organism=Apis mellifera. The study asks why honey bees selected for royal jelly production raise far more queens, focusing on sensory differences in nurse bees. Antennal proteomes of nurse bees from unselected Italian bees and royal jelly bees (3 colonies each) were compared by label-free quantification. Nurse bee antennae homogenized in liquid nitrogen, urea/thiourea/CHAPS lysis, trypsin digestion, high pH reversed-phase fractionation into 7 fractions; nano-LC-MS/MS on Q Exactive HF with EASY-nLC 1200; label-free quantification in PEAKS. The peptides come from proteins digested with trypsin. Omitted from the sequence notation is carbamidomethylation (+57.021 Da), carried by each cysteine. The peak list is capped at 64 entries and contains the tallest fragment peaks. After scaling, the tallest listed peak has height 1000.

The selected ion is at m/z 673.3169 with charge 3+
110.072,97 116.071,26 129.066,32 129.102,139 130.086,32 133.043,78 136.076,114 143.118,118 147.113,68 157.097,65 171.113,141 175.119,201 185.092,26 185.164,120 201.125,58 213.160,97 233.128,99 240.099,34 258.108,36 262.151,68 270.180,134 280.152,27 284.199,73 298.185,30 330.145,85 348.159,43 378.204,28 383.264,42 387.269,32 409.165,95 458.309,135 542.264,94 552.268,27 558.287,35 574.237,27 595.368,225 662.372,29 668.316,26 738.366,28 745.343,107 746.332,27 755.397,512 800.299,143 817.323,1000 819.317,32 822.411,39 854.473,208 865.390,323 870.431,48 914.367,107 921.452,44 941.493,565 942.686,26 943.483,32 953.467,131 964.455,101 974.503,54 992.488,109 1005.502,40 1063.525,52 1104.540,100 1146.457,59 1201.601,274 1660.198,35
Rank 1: RPSSNCDPYSVCHALVR - almost certain
PTMs: only the fixed ones
Chemical formula: C83H132N28O27S2
Error: +1.5 ppm
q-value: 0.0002
From protein: glutamine synthetase (410066, A0A7M7IHS6)
Peak assignments: 175.119 y1 | 387.269 y3 | 458.309 y4 | 595.368 y5 | 298.185 y5^2 | 755.397 y6 | 378.204 y6^2 | 854.473 y7 | 941.493 y8 | 1104.540 y9 | 1201.601 y10 | 542.264 b5 | 817.323 b7 | 409.165 b7^2 | 914.367 b8 | 738.366 y6-NH3 | 800.299 b7-NH3 | 1146.457 b10-H2O | 574.237 b10-NH3^2 | 157.097 int. PS-CO | 185.092 int. PS | 185.164 int. LV-CO | 213.160 int. LV | 110.072 imm(H) | 133.043 imm(C(cam)) | 136.076 imm(Y)